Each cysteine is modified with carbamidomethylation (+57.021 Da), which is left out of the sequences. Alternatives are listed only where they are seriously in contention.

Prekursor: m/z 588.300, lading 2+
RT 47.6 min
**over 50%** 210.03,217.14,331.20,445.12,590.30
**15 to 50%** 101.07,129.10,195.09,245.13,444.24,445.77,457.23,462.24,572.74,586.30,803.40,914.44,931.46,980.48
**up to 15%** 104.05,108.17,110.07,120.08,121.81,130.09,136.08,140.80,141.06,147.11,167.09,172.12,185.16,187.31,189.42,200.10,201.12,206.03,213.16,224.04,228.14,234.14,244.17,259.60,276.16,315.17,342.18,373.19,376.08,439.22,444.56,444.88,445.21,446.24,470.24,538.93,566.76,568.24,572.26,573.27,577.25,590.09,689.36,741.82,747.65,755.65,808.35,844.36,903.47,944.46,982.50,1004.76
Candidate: MLQNVQMPSK
How sure: 99%
Other contenders: none
Modified residues: none | Explained intensity: 48% | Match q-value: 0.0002 | Protein match: Dipeptidyl peptidase 4 (DPP4, P27487) | Protein positions: 503-512 | Species: Homo sapiens | Measured neutral mass: 1174.585 Da | Residues the ladder does not order: M1-L2
Peak identities: 217.14 (a2); 331.20 (y3); 590.30 (y5); 931.46 (y8); 803.40 (y7); 129.10 (y1-H2O); 457.23 (y8-H2O²⁺); 914.44 (y8-NH3); 462.24 (y4); 101.07 (Q immonium); 245.13 (b2); 586.30 (b5); 573.27 (y5-NH3); 689.36 (y6); 445.21 (y4-NH3); 104.05 (M immonium); 147.11 (y1); 130.09 (y1-NH3); 234.14 (y2); 228.14 (internal-VQ); 342.18 (internal-QNV); 373.19 (b3)

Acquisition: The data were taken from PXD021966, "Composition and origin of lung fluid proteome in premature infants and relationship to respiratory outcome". Derived from Homo sapiens. Sample conditions: material: tracheal aspirate; clinical group: intubated premature infant with lung injury. The digestion used trypsin. Spectra from Q Exactive, fragmentation method HCD.